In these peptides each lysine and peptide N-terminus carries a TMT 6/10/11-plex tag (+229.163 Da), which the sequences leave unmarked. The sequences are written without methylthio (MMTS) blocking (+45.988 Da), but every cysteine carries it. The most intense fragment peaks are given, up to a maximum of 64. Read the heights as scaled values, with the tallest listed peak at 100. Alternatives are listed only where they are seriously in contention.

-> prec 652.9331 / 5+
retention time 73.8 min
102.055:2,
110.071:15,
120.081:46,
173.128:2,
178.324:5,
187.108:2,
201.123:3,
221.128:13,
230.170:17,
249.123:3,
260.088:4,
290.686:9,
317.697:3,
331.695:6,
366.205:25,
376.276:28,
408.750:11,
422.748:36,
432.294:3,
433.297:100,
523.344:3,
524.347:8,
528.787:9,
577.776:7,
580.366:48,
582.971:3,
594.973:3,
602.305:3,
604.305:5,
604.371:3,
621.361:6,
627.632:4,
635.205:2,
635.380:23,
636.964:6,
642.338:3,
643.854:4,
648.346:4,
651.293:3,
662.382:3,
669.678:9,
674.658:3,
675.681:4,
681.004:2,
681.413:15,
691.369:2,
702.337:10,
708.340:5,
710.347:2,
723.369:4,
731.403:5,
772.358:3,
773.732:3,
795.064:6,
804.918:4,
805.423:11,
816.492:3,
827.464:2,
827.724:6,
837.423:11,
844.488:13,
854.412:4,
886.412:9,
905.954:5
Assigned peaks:
376.276,y1 +K
433.297,y2 +G
580.366,y3 +F
290.686,y3++
681.413,y4 +T
773.732,y19+++
662.382,b3 +RFE
331.695,b3++
577.776,b7++
651.293,b8++ +M(+15.99)
772.358,b10++ +LE
886.412,b12++ +LD
636.964,b13+++ +H
674.658,b14+++ +L
708.340,b15+++ +T
827.724,b19+++
731.403,b4-H3PO4
366.205,b4-H3PO4++
844.488,b5-H3PO4
422.748,b5-H3PO4++
528.787,b7-H3PO4++
602.305,b8-H3PO4++
723.369,b10-H3PO4++
837.423,b12-H3PO4++
905.954,b13-H3PO4++
173.128,internal-TV-CO
187.108,internal-VS
201.123,internal-TV
221.128,internal-TF-CO
249.123,internal-TF
260.088,internal-SGD
102.055,imm. E
110.071,imm. H
120.081,imm. F
230.170,whole tag
Candidates, best first:
- RFES(+79.97)IPDM(+15.99)LELDHLTVSGDVTFGK: confident
Modifications: phosphorylation on S4 and oxidation on M8
Formula: C136[13C]8H229N32[15N]2O47PS
Monoisotopic mass: 3259.6242 Da
Explained intensity: 76%
Bonds covered: 14 of 23
Measured neutral mass: 3259.629 Da
Stretches of unproven order: R1-E3, S4-I5, P6-D7, L9-E10, L11-D12, V16-D19

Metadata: Sample source (organism): Mus musculus. Conditions of this sample: strain: C57BL/6J; material: quadriceps muscle; extract: TiO2 phosphopeptide enrichment (acetyl-lysine flow-through); sex: male; mixed groups: young, aged, aged + Corylin, pooled reference. Proteolytic enzyme: trypsin. Run on Orbitrap Fusion Lumos.